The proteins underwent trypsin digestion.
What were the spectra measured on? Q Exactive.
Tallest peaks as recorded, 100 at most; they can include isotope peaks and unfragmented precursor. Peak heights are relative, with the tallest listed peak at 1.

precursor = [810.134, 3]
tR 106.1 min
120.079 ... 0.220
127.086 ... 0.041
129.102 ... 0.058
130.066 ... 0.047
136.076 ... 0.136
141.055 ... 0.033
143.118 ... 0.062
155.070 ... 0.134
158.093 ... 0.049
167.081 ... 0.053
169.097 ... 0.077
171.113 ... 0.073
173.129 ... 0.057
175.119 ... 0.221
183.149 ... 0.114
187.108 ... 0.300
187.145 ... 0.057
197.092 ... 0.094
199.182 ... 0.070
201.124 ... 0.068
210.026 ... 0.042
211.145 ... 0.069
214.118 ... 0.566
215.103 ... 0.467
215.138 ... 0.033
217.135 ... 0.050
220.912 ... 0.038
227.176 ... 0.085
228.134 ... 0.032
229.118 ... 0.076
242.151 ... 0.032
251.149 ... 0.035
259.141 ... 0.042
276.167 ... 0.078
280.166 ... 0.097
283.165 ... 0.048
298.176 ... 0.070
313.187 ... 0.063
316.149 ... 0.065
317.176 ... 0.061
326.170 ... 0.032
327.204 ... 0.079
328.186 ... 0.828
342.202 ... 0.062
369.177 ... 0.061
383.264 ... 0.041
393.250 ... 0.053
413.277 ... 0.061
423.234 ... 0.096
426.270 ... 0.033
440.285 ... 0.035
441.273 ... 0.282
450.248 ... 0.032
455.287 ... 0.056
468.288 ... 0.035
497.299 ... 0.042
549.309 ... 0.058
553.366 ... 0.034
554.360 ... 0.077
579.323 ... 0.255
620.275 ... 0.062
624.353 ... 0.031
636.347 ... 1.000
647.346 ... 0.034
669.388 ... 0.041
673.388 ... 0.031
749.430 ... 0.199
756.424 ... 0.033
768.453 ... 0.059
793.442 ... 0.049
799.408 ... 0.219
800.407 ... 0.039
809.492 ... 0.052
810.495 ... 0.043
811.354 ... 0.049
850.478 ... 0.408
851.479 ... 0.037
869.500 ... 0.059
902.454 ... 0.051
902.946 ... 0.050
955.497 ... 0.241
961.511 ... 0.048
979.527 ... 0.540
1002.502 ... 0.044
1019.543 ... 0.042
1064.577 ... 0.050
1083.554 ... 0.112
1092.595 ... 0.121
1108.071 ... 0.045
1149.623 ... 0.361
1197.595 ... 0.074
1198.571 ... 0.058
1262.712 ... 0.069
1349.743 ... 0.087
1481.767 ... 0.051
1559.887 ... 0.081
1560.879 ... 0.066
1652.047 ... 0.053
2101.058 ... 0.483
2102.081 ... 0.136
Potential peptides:
* DVLLLDVTPLSLGIETLGGVFTR (99%)
PTMs: none
Explained intensity: 69%
Backbone bonds with an ion: 19 of 22
Stretches of unproven order: D1-V2, P9-L10, G19-V20
Fragment ions: 175.119 is y1+, 276.167 is y2+, 423.234 is y3+, 579.323 is y5+, 636.347 is y6+, 749.430 is y7+, 850.478 is y8+, 979.527 is y9+, 1092.595 is y10+, 1149.623 is y11+, 1262.712 is y12+, 1349.743 is y13+, 1559.887 is y15+, 215.103 is b2+, 328.186 is b3+, 441.273 is b4+, 554.360 is b5+, 669.388 is b6+, 768.453 is b7+, 869.500 is b8+, 158.093 is y1-NH3+, 259.141 is y2-NH3+, 961.511 is y9-H2O+, 197.092 is b2-H2O+, 187.108 is a2+, 413.277 is a4+, 143.118 is internal LG-CO, 171.113 is internal LG, 173.129 is internal VT-CO, 183.149 is internal PL-CO, 187.145 is internal TL-CO, 199.182 is internal LL-CO, 201.124 is internal VT, 211.145 is internal PL, 214.118 is internal GGV, 215.138 is internal TL, 227.176 is internal LL, 228.134 is internal LGG, 229.118 is internal LD, 280.166 is internal VTP-H2O, 298.176 is internal VTP, 316.149 is internal DVT, 327.204 is internal LGGV, 342.202 is internal LLD, 455.287 is internal LLLD, 120.079 is F immonium, 851.479 is y8+ isotope, 1560.879 is y15+ isotope